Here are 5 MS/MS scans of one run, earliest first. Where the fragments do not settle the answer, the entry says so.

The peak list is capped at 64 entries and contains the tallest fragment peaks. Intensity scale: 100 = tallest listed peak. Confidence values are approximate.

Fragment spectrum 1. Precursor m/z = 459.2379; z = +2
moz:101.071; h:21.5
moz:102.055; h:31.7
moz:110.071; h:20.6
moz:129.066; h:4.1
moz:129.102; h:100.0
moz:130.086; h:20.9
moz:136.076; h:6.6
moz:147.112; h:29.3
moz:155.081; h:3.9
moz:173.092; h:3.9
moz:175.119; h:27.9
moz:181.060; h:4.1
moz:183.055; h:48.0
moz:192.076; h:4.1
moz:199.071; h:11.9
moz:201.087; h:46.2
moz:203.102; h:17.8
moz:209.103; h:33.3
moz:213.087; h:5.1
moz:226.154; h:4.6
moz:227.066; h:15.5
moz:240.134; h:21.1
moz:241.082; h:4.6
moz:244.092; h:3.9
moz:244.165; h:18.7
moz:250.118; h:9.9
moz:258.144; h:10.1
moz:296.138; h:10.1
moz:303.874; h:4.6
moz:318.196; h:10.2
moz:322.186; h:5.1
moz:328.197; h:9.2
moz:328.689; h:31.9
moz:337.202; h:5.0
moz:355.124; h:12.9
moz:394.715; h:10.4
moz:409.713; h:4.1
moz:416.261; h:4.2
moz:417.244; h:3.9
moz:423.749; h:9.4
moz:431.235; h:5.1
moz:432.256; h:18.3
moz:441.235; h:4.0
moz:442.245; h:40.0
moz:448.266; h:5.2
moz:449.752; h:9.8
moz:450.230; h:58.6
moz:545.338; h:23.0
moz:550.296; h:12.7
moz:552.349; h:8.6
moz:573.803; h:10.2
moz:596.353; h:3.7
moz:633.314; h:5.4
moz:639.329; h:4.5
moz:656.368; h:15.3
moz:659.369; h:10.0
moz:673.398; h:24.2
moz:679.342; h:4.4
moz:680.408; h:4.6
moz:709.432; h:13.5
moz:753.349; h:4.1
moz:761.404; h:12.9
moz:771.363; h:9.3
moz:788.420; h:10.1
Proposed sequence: EDQLREK
Confidence: 99%
Next best: none
Mods: none
Elemental formula: C37H64N12O15
Cleavages seen: 5 of 6
Protein's organism: Homo sapiens
Specificity: one end was not made by the enzyme
Interpreted peaks:
moz:101.071; h:21.5; id:immonium Q
moz:102.055; h:31.7; id:a1
moz:110.071; h:20.6; id:?
moz:129.066; h:4.1; id:?
moz:129.102; h:100.0; id:y1-H2O
moz:130.086; h:20.9; id:y1-NH3
moz:136.076; h:6.6; id:?
moz:147.112; h:29.3; id:y1
moz:155.081; h:3.9; id:?
moz:173.092; h:3.9; id:?
moz:175.119; h:27.9; id:?
moz:181.060; h:4.1; id:?
moz:183.055; h:48.0; id:?
moz:192.076; h:4.1; id:?
moz:199.071; h:11.9; id:?
moz:201.087; h:46.2; id:?
moz:203.102; h:17.8; id:?
moz:209.103; h:33.3; id:?
moz:213.087; h:5.1; id:?
moz:226.154; h:4.6; id:?
moz:227.066; h:15.5; id:b2-H2O
moz:240.134; h:21.1; id:?
moz:241.082; h:4.6; id:?
moz:244.092; h:3.9; id:?
moz:244.165; h:18.7; id:?
moz:250.118; h:9.9; id:?
moz:258.144; h:10.1; id:y2-H2O
moz:296.138; h:10.1; id:?
moz:303.874; h:4.6; id:?
moz:318.196; h:10.2; id:?
moz:322.186; h:5.1; id:?
moz:328.197; h:9.2; id:y5-H2O 2+
moz:328.689; h:31.9; id:y5-NH3 2+
moz:337.202; h:5.0; id:y5 2+
moz:355.124; h:12.9; id:b3-H2O
moz:394.715; h:10.4; id:y6 2+
moz:409.713; h:4.1; id:?
moz:416.261; h:4.2; id:?
moz:417.244; h:3.9; id:?
moz:423.749; h:9.4; id:?
moz:431.235; h:5.1; id:?
moz:432.256; h:18.3; id:y3
moz:441.235; h:4.0; id:?
moz:442.245; h:40.0; id:?
moz:448.266; h:5.2; id:?
moz:449.752; h:9.8; id:?
moz:450.230; h:58.6; id:parent-H2O 2+
moz:545.338; h:23.0; id:y4
moz:550.296; h:12.7; id:?
moz:552.349; h:8.6; id:?
moz:573.803; h:10.2; id:?
moz:596.353; h:3.7; id:?
moz:633.314; h:5.4; id:?
moz:639.329; h:4.5; id:?
moz:656.368; h:15.3; id:y5-NH3
moz:659.369; h:10.0; id:?
moz:673.398; h:24.2; id:y5
moz:679.342; h:4.4; id:?
moz:680.408; h:4.6; id:?
moz:709.432; h:13.5; id:?
moz:753.349; h:4.1; id:b6-H2O
moz:761.404; h:12.9; id:?
moz:771.363; h:9.3; id:b6
moz:788.420; h:10.1; id:y6

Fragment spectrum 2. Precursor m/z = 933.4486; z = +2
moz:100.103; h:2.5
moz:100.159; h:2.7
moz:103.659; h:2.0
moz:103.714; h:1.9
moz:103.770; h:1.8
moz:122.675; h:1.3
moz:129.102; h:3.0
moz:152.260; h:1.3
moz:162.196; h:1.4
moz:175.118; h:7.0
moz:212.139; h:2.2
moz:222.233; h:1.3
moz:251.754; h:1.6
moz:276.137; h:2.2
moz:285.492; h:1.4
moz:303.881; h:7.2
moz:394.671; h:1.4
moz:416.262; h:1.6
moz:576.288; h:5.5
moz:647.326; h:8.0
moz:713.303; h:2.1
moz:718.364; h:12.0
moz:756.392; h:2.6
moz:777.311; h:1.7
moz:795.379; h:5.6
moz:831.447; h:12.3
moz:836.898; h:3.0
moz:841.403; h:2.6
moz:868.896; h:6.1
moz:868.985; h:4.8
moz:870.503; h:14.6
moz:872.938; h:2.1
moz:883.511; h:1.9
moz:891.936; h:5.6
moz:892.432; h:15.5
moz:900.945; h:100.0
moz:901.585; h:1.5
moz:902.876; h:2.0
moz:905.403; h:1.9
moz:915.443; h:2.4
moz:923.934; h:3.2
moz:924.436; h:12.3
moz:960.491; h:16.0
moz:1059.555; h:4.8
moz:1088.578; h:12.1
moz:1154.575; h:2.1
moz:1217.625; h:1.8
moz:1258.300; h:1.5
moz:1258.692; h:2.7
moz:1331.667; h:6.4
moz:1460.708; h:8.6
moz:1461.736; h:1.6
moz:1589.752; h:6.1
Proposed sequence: KM(+15.99)EENEKELAAC(+57.02)QLR isolated at M+1
Confidence: 99%
Next best: none
Mods: oxidation on M2 and carbamidomethylation on C12
Elemental formula: C75H129N23O28S2
Cleavages seen: 13 of 14
Protein's organism: Homo sapiens
Interpreted peaks:
moz:100.103; h:2.5; id:?
moz:100.159; h:2.7; id:?
moz:103.659; h:2.0; id:?
moz:103.714; h:1.9; id:?
moz:103.770; h:1.8; id:?
moz:122.675; h:1.3; id:?
moz:129.102; h:3.0; id:?
moz:152.260; h:1.3; id:?
moz:162.196; h:1.4; id:?
moz:175.118; h:7.0; id:y1
moz:212.139; h:2.2; id:b2-CH4SO
moz:222.233; h:1.3; id:?
moz:251.754; h:1.6; id:?
moz:276.137; h:2.2; id:b2
moz:285.492; h:1.4; id:?
moz:303.881; h:7.2; id:?
moz:394.671; h:1.4; id:?
moz:416.262; h:1.6; id:y3
moz:576.288; h:5.5; id:y4
moz:647.326; h:8.0; id:y5
moz:713.303; h:2.1; id:b6-CH4SO
moz:718.364; h:12.0; id:y6
moz:756.392; h:2.6; id:?
moz:777.311; h:1.7; id:b6
moz:795.379; h:5.6; id:y13 2+
moz:831.447; h:12.3; id:y7
moz:836.898; h:3.0; id:y14-CH4SO 2+
moz:841.403; h:2.6; id:b7-CH4SO
moz:868.896; h:6.1; id:y14 2+
moz:868.985; h:4.8; id:?
moz:870.503; h:14.6; id:?
moz:872.938; h:2.1; id:?
moz:883.511; h:1.9; id:?
moz:891.936; h:5.6; id:?
moz:892.432; h:15.5; id:?
moz:900.945; h:100.0; id:parent-CH4SO 2+
moz:901.585; h:1.5; id:?
moz:902.876; h:2.0; id:?
moz:905.403; h:1.9; id:b7
moz:915.443; h:2.4; id:?
moz:923.934; h:3.2; id:parent-H2O 2+
moz:924.436; h:12.3; id:parent-NH3 2+
moz:960.491; h:16.0; id:y8
moz:1059.555; h:4.8; id:?
moz:1088.578; h:12.1; id:y9
moz:1154.575; h:2.1; id:?
moz:1217.625; h:1.8; id:y10
moz:1258.300; h:1.5; id:?
moz:1258.692; h:2.7; id:?
moz:1331.667; h:6.4; id:y11
moz:1460.708; h:8.6; id:y12
moz:1461.736; h:1.6; id:?
moz:1589.752; h:6.1; id:y13

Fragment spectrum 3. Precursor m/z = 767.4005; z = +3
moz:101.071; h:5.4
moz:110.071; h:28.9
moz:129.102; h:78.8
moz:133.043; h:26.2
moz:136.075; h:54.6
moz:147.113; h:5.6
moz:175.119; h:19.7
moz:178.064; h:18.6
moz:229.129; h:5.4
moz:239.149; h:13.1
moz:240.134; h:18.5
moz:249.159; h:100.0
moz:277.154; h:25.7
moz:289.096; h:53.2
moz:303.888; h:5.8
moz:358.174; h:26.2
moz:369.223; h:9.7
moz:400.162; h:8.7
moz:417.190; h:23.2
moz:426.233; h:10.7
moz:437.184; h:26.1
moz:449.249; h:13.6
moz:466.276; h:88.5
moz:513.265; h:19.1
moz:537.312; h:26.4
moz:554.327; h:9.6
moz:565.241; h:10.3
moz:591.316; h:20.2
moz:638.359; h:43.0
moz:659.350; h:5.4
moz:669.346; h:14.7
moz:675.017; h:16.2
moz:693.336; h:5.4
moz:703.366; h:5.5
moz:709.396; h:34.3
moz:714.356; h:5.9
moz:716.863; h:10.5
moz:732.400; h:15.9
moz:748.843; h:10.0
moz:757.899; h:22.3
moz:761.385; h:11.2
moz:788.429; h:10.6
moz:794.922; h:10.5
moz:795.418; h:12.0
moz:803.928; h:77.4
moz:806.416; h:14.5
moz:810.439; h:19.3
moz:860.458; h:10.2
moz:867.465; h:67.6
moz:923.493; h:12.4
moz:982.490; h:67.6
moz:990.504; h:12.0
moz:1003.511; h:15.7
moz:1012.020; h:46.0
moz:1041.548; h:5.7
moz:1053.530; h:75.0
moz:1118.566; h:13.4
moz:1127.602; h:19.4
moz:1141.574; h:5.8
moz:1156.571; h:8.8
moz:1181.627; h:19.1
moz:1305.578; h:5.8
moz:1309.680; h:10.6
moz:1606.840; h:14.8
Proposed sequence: YIC(+57.02)QKPSIQKADGTATAPPPR isolated at M+1
Confidence: 99%
Next best: none
Mods: carbamidomethylation on C3
Elemental formula: C100H163N29O31S
Cleavages seen: 16 of 20
Protein's organism: Homo sapiens
Interpreted peaks:
moz:101.071; h:5.4; id:immonium Q
moz:110.071; h:28.9; id:?
moz:129.102; h:78.8; id:?
moz:133.043; h:26.2; id:immonium C(cam)
moz:136.075; h:54.6; id:immonium Y
moz:147.113; h:5.6; id:?
moz:175.119; h:19.7; id:y1
moz:178.064; h:18.6; id:?
moz:229.129; h:5.4; id:?
moz:239.149; h:13.1; id:?
moz:240.134; h:18.5; id:?
moz:249.159; h:100.0; id:a2
moz:277.154; h:25.7; id:b2
moz:289.096; h:53.2; id:internal C(+57.02)Q
moz:303.888; h:5.8; id:?
moz:358.174; h:26.2; id:?
moz:369.223; h:9.7; id:y3
moz:400.162; h:8.7; id:?
moz:417.190; h:23.2; id:internal C(+57.02)QK
moz:426.233; h:10.7; id:internal PSIQ
moz:437.184; h:26.1; id:b3
moz:449.249; h:13.6; id:y4-NH3
moz:466.276; h:88.5; id:y4
moz:513.265; h:19.1; id:?
moz:537.312; h:26.4; id:y5
moz:554.327; h:9.6; id:internal PSIQK
moz:565.241; h:10.3; id:b4
moz:591.316; h:20.2; id:y12 2+
moz:638.359; h:43.0; id:y6
moz:659.350; h:5.4; id:b11 2+
moz:669.346; h:14.7; id:?
moz:675.017; h:16.2; id:y19 3+
moz:693.336; h:5.4; id:b5
moz:703.366; h:5.5; id:?
moz:709.396; h:34.3; id:y7
moz:714.356; h:5.9; id:?
moz:716.863; h:10.5; id:b12 2+
moz:732.400; h:15.9; id:?
moz:748.843; h:10.0; id:?
moz:757.899; h:22.3; id:?
moz:761.385; h:11.2; id:parent-NH3 3+
moz:788.429; h:10.6; id:?
moz:794.922; h:10.5; id:y16-H2O 2+
moz:795.418; h:12.0; id:y16-NH3 2+
moz:803.928; h:77.4; id:y16 2+
moz:806.416; h:14.5; id:?
moz:810.439; h:19.3; id:y8
moz:860.458; h:10.2; id:?
moz:867.465; h:67.6; id:y9
moz:923.493; h:12.4; id:y18-NH3 2+
moz:982.490; h:67.6; id:y10
moz:990.504; h:12.0; id:b8
moz:1003.511; h:15.7; id:y19-NH3 2+
moz:1012.020; h:46.0; id:y19 2+
moz:1041.548; h:5.7; id:?
moz:1053.530; h:75.0; id:y11
moz:1118.566; h:13.4; id:b9
moz:1127.602; h:19.4; id:?
moz:1141.574; h:5.8; id:?
moz:1156.571; h:8.8; id:?
moz:1181.627; h:19.1; id:y12
moz:1305.578; h:5.8; id:?
moz:1309.680; h:10.6; id:y13
moz:1606.840; h:14.8; id:y16

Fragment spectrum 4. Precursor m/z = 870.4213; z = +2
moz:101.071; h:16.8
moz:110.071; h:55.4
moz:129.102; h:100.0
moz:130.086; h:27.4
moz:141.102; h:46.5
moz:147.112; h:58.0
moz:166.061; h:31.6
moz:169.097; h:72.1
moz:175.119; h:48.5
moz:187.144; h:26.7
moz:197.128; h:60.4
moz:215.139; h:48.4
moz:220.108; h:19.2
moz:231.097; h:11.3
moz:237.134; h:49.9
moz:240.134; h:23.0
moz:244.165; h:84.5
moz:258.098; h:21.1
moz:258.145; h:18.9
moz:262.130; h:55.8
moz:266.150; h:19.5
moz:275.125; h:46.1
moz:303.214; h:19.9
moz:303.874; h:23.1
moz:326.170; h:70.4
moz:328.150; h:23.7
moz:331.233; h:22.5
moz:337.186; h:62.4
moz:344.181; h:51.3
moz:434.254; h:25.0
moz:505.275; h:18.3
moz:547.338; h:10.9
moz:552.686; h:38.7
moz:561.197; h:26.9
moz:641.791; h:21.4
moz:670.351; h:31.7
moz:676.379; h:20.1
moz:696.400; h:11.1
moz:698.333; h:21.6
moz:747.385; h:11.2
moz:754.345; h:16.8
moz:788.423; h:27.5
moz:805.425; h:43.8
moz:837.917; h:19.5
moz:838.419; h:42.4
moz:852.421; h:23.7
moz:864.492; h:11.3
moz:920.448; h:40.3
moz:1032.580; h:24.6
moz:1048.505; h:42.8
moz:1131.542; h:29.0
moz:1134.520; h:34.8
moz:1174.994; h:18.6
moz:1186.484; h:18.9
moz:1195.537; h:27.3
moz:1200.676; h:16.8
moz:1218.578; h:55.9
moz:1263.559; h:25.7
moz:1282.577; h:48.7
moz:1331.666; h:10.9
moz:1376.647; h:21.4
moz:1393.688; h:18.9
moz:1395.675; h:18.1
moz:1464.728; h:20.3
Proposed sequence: LTELSM(+15.99)QDEELMKR isolated at M+1
Confidence: 99%
Next best: none
Mods: oxidation on M6
Elemental formula: C71H123N19O27S2
Cleavages seen: 12 of 13
Protein's organism: Homo sapiens
Interpreted peaks:
moz:101.071; h:16.8; id:immonium Q
moz:110.071; h:55.4; id:?
moz:129.102; h:100.0; id:?
moz:130.086; h:27.4; id:?
moz:141.102; h:46.5; id:?
moz:147.112; h:58.0; id:?
moz:166.061; h:31.6; id:?
moz:169.097; h:72.1; id:?
moz:175.119; h:48.5; id:y1
moz:187.144; h:26.7; id:a2
moz:197.128; h:60.4; id:b2-H2O
moz:215.139; h:48.4; id:b2
moz:220.108; h:19.2; id:?
moz:231.097; h:11.3; id:?
moz:237.134; h:49.9; id:?
moz:240.134; h:23.0; id:?
moz:244.165; h:84.5; id:?
moz:258.098; h:21.1; id:?
moz:258.145; h:18.9; id:?
moz:262.130; h:55.8; id:?
moz:266.150; h:19.5; id:?
moz:275.125; h:46.1; id:?
moz:303.214; h:19.9; id:y2
moz:303.874; h:23.1; id:?
moz:326.170; h:70.4; id:b3-H2O
moz:328.150; h:23.7; id:?
moz:331.233; h:22.5; id:?
moz:337.186; h:62.4; id:?
moz:344.181; h:51.3; id:b3
moz:434.254; h:25.0; id:y3
moz:505.275; h:18.3; id:?
moz:547.338; h:10.9; id:y4
moz:552.686; h:38.7; id:?
moz:561.197; h:26.9; id:?
moz:641.791; h:21.4; id:y10 2+
moz:670.351; h:31.7; id:?
moz:676.379; h:20.1; id:y5
moz:696.400; h:11.1; id:?
moz:698.333; h:21.6; id:y11 2+
moz:747.385; h:11.2; id:?
moz:754.345; h:16.8; id:y12-NH3 2+
moz:788.423; h:27.5; id:?
moz:805.425; h:43.8; id:y6
moz:837.917; h:19.5; id:parent-CH4SO 2+
moz:838.419; h:42.4; id:parent-CH4SO 2+ isotope
moz:852.421; h:23.7; id:?
moz:864.492; h:11.3; id:?
moz:920.448; h:40.3; id:y7
moz:1032.580; h:24.6; id:?
moz:1048.505; h:42.8; id:y8
moz:1131.542; h:29.0; id:y9-CH4SO
moz:1134.520; h:34.8; id:?
moz:1174.994; h:18.6; id:?
moz:1186.484; h:18.9; id:?
moz:1195.537; h:27.3; id:y9
moz:1200.676; h:16.8; id:?
moz:1218.578; h:55.9; id:y10-CH4SO
moz:1263.559; h:25.7; id:?
moz:1282.577; h:48.7; id:y10
moz:1331.666; h:10.9; id:y11-CH4SO
moz:1376.647; h:21.4; id:?
moz:1393.688; h:18.9; id:?
moz:1395.675; h:18.1; id:?
moz:1464.728; h:20.3; id:?

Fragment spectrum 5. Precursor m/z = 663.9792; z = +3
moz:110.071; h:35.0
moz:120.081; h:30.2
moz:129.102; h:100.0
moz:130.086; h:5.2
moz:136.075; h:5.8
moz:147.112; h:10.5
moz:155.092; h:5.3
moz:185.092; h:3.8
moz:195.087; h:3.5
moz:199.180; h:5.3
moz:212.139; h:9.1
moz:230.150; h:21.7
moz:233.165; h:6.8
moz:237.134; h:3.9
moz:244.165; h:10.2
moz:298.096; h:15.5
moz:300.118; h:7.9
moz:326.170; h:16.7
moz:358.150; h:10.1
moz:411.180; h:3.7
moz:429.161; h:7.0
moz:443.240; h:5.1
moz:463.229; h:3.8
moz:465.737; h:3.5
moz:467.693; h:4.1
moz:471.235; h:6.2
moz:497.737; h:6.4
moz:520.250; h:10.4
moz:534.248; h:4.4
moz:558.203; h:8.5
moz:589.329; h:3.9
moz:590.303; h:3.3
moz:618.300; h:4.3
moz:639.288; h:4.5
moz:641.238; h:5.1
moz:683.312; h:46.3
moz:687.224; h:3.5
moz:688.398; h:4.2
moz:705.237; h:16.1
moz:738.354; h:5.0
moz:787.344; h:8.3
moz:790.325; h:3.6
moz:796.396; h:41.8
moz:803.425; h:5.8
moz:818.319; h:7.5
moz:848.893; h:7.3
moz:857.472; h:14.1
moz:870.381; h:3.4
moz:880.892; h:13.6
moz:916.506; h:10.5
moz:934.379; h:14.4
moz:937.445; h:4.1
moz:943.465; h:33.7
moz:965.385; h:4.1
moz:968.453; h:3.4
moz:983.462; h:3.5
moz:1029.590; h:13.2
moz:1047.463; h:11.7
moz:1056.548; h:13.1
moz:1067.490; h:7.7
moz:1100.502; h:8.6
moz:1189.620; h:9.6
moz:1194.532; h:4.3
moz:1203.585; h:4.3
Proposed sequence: TKPSDEEM(+15.99)LFIYGH(+15.99)YK
Confidence: 40%
Next best: none
Interpreted peaks:
moz:110.071; h:35.0; id:immonium H
moz:120.081; h:30.2; id:immonium F
moz:129.102; h:100.0; id:y1-H2O
moz:130.086; h:5.2; id:y1-NH3
moz:136.075; h:5.8; id:immonium Y
moz:147.112; h:10.5; id:y1
moz:155.092; h:5.3; id:?
moz:185.092; h:3.8; id:internal PS
moz:195.087; h:3.5; id:?
moz:199.180; h:5.3; id:?
moz:212.139; h:9.1; id:b2-H2O
moz:230.150; h:21.7; id:b2
moz:233.165; h:6.8; id:?
moz:237.134; h:3.9; id:?
moz:244.165; h:10.2; id:?
moz:298.096; h:15.5; id:?
moz:300.118; h:7.9; id:internal PSD
moz:326.170; h:16.7; id:?
moz:358.150; h:10.1; id:?
moz:411.180; h:3.7; id:?
moz:429.161; h:7.0; id:internal PSDE
moz:443.240; h:5.1; id:?
moz:463.229; h:3.8; id:y3
moz:465.737; h:3.5; id:?
moz:467.693; h:4.1; id:b8 2+
moz:471.235; h:6.2; id:?
moz:497.737; h:6.4; id:?
moz:520.250; h:10.4; id:y4
moz:534.248; h:4.4; id:?
moz:558.203; h:8.5; id:internal PSDEE
moz:589.329; h:3.9; id:?
moz:590.303; h:3.3; id:?
moz:618.300; h:4.3; id:?
moz:639.288; h:4.5; id:?
moz:641.238; h:5.1; id:?
moz:683.312; h:46.3; id:y5
moz:687.224; h:3.5; id:?
moz:688.398; h:4.2; id:?
moz:705.237; h:16.1; id:internal PSDEEM(+15.99)
moz:738.354; h:5.0; id:?
moz:787.344; h:8.3; id:b7
moz:790.325; h:3.6; id:?
moz:796.396; h:41.8; id:y6
moz:803.425; h:5.8; id:?
moz:818.319; h:7.5; id:?
moz:848.893; h:7.3; id:y14-CH4SO 2+
moz:857.472; h:14.1; id:?
moz:870.381; h:3.4; id:b8-CH4SO
moz:880.892; h:13.6; id:y14 2+
moz:916.506; h:10.5; id:?
moz:934.379; h:14.4; id:b8
moz:937.445; h:4.1; id:?
moz:943.465; h:33.7; id:y7
moz:965.385; h:4.1; id:?
moz:968.453; h:3.4; id:?
moz:983.462; h:3.5; id:b9-CH4SO
moz:1029.590; h:13.2; id:?
moz:1047.463; h:11.7; id:b9
moz:1056.548; h:13.1; id:y8
moz:1067.490; h:7.7; id:?
moz:1100.502; h:8.6; id:?
moz:1189.620; h:9.6; id:?
moz:1194.532; h:4.3; id:b10
moz:1203.585; h:4.3; id:y9

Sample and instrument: Sample origin: Homo sapiens. Sample conditions: material: right atrium biopsy; clinical group: mitral valve regurgitation; fraction: 3. Proteolysis: trypsin. MS/MS on Q Exactive, fragmentation by HCD.